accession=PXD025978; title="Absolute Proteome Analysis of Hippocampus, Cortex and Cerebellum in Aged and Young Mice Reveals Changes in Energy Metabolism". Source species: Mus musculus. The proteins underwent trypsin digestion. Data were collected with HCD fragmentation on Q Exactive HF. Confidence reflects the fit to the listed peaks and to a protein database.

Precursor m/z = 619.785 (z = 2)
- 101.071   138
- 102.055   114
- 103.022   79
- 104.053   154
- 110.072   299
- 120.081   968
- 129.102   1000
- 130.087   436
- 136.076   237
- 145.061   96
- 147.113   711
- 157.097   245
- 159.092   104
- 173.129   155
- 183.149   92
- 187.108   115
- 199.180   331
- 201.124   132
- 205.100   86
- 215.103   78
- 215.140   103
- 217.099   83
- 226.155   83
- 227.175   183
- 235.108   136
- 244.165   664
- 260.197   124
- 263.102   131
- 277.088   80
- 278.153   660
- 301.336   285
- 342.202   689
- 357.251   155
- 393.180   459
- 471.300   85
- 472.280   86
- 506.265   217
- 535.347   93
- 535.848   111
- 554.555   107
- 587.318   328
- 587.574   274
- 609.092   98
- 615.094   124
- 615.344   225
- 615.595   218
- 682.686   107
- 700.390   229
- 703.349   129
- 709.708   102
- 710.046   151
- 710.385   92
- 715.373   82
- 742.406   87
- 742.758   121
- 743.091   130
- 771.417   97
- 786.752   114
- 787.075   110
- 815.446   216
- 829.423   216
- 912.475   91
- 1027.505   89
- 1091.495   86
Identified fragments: 147.113 [y1], 244.165 [y2], 357.251 [y3], 472.280 [y4], 700.390 [y6], 829.423 [y7], 1091.495 [y9], 263.102 [b2], 129.102 [y1-H2O], 130.087 [y1-NH3], 226.155 [y2-H2O], 235.108 [a2], 102.055 [imm(E)], 104.053 [imm(M)], 120.081 [imm(F)]
Call: FDM(ox)ELDDLPK (0.99)
Matched intensity: 38%
Bonds covered: 8 of 9
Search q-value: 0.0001